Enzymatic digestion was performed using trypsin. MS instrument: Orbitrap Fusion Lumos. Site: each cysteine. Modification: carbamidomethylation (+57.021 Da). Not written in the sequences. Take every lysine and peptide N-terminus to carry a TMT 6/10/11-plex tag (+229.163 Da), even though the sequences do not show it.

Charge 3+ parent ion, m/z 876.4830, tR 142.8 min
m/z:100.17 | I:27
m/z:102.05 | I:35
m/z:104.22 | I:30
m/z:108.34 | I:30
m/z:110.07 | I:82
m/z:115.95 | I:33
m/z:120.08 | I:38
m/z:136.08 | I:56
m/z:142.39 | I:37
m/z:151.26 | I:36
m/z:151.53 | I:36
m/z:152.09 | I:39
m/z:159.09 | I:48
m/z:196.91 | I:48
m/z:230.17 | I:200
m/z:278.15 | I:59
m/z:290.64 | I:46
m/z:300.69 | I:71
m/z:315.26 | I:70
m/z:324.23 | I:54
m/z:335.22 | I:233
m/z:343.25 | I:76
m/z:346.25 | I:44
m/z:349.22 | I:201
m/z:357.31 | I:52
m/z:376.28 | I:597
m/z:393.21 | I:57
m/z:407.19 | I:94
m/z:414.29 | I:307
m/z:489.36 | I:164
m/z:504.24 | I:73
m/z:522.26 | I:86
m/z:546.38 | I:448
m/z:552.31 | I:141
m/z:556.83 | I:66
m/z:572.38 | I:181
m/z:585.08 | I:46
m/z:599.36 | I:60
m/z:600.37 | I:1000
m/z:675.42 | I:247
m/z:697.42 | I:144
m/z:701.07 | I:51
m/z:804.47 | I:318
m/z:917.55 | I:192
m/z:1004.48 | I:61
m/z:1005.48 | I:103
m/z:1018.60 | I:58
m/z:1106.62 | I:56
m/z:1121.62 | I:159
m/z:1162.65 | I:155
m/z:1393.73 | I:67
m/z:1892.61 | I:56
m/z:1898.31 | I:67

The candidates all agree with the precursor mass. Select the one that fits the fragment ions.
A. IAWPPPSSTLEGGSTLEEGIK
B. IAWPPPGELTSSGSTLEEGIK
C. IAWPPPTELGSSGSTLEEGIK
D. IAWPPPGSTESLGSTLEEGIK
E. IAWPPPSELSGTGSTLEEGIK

C, which is IAWPPPTELGSSGSTLEEGIK. Totals of matched b and y ions: 12 for A, 12 for B, 14 for C, 12 for D and 12 for E.

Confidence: 99%
Assigned peaks: {"b3": 600.37, "y1": 376.28, "y3": 546.38, "y5": 804.47, "b2": 414.29, "y4": 675.42, "cleaved tag": 230.17, "y6": 917.55, "a3": 572.38, "y2": 489.36, "b8": 1121.62, "y9": 1162.65, "b4": 697.42, "PPPTE internal": 522.26, "b1": 343.25, "a1": 315.26, "y12": 1393.73, "y7": 1018.60, "PPPT internal": 393.21, "W immonium": 159.09, "E immonium": 102.05}